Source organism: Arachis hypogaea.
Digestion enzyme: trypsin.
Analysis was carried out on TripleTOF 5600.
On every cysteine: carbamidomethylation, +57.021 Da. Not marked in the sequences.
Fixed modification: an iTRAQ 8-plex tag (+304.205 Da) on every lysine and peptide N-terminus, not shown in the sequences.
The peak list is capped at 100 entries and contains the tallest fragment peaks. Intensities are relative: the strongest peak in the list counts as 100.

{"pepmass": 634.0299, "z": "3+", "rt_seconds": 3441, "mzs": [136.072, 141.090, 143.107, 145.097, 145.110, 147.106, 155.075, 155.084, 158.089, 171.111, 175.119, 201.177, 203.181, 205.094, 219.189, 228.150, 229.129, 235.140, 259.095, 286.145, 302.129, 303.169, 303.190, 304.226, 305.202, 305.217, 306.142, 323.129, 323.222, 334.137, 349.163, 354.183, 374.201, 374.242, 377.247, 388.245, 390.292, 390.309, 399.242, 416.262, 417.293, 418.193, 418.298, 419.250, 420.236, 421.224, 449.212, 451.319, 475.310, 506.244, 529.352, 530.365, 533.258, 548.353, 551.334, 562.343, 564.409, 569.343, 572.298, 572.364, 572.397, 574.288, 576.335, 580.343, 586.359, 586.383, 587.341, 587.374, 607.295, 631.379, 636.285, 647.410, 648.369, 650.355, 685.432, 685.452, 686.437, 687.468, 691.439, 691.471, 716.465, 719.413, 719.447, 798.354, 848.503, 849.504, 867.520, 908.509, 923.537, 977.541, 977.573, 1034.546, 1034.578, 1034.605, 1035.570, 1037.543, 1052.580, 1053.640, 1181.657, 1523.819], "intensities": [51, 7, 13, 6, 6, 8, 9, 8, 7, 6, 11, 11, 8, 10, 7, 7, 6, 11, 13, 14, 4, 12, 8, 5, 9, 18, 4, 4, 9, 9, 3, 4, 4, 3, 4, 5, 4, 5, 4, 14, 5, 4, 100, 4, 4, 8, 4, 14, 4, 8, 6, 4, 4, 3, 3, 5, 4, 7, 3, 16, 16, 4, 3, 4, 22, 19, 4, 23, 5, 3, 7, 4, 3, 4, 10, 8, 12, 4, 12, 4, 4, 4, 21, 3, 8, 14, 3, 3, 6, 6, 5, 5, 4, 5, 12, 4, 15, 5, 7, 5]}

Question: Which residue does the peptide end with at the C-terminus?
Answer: R (arginine).

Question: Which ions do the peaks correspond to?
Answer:
y1+: 175.119
y2-NH3+: 229.129
a1+: 390.309
y4-NH3+: 399.242
y4+: 416.262
b1+: 418.298
internal PGFFG: 506.244
y5+: 529.352
y6-NH3+: 569.343
b3+: 572.364
y6+: 586.359
y7+: 685.432
b4+: 719.447
y8+: 848.503
b6+: 923.537
y9+: 977.541
b7-H2O+: 1034.546
y10+: 1034.578
b7+: 1052.580

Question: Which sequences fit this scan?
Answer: LPGFFGEYVGLIGAR, 99%

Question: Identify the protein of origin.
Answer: 3-hydroxyisobutyryl-CoA hydrolase (Ahy_A09g045894, A0A445BND1), residues 161 to 175 (shared; other genes: 2).

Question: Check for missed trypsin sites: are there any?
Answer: No site was missed.

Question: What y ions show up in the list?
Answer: y1, y4, y5, y6, y7, y8, y9 and y10.

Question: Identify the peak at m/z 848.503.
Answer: At m/z 848.503 the ion is y8+, which denotes the last 8 residues (YVGLIGAR), charge 1+.